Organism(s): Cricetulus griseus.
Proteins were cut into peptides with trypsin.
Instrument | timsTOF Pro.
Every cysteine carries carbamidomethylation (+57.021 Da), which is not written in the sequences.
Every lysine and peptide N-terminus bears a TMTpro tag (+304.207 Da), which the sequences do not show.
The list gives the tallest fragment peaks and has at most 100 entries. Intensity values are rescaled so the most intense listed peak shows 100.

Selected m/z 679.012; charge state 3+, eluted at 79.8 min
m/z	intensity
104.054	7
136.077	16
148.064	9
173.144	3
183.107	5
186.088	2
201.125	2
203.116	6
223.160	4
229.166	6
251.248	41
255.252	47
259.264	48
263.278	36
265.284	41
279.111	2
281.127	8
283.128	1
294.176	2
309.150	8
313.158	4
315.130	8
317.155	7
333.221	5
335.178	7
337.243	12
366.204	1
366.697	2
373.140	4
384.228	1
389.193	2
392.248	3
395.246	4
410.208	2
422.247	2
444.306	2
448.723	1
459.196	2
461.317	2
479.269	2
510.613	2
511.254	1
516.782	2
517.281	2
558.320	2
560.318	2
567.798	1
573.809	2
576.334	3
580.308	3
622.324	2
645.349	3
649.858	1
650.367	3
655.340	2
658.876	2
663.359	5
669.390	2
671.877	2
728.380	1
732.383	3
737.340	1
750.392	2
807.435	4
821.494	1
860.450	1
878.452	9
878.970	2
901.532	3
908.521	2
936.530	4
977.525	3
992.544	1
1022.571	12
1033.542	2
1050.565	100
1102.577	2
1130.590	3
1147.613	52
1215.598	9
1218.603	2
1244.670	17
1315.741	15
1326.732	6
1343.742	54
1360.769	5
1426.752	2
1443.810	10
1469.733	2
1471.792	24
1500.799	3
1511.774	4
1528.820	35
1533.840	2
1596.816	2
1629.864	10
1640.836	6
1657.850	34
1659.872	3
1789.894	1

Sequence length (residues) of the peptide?
Its length is 15 residues.

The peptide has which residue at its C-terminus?
Glutamate, symbol E.

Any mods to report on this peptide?
No, there is none to report.

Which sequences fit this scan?
RPQYSNPPVQGEVME (near certain)

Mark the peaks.
- 104.054: imm M
- 136.077: imm Y
- 186.088: int(QG)
- 315.130: int(QGE)
- 461.317: b1
- 511.254: int(PVQGE)
- 516.782: b6-H2O 2+
- 517.281: b6-NH3 2+
- 663.359: b9-H2O 2+
- 669.390: b3-NH3
- 878.970: b13 2+
- 936.530: b5
- 1022.571: a6
- 1033.542: b6-NH3
- 1050.565: b6
- 1130.590: b7-NH3
- 1147.613: b7
- 1244.670: b8
- 1315.741: a9
- 1326.732: b9-NH3
- 1343.742: b9
- 1443.810: a10
- 1471.792: b10
- 1511.774: b11-NH3
- 1528.820: b11
- 1629.864: a12
- 1640.836: b12-NH3
- 1657.850: b12

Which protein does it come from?
Y box protein 1 (Ybx1, A0A8C2LH34), residues 203 to 217 (shared; other genes: 1).

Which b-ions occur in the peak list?
b1, b5, b6, b7, b8, b9, b10, b11, b12 and b13.